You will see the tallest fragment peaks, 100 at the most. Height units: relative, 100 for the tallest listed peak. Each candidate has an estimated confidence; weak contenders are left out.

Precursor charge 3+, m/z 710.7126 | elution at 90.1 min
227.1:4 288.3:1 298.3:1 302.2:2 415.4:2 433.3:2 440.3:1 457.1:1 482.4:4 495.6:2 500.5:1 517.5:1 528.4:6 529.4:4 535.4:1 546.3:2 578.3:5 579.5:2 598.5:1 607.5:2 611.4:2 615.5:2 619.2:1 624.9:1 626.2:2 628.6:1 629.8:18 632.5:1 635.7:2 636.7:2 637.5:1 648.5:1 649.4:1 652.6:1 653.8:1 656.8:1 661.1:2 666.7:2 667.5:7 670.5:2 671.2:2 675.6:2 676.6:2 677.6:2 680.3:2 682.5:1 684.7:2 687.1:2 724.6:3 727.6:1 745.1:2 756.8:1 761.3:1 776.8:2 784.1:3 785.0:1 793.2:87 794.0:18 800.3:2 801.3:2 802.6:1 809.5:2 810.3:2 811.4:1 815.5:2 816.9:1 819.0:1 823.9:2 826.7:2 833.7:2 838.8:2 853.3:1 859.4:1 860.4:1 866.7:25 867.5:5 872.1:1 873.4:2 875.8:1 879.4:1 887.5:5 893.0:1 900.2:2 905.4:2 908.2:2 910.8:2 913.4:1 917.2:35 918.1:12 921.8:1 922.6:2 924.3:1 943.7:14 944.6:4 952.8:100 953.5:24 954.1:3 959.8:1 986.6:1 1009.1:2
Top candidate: LIATFPDTLTYSAYRELR (0.99)
Mods: none; Calculated monoisotopic mass: 2129.1157 Da; Mass error: +0.1 ppm; Bonds covered: 6 of 17; From protein: Integrin alpha-6 (ITGA6, E1BFQ6); Residues: 739-756
Peak labels:
b2 227.1
b5 546.3
y16-H2O+++ or y16-NH3+++ 629.8
y11++ 687.1
y13++ 793.2
y14++ 866.7
y15++ 917.2
y16-H2O++ 943.7
y16++ 952.8
y17++ 1009.1

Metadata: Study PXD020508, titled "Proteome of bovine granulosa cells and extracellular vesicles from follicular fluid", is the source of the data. Sample species: Bos taurus. Sample conditions: material: follicular fluid extracellular vesicles; setting: small antral follicles 3-6 mm; extract: SDS-PAGE 10 bands, in-gel trypsin digest. Proteins were proteolysed with trypsin. Spectra were acquired on LTQ Orbitrap Velos. Low-resolution MS/MS; allow 0.5 m/z on fragment masses.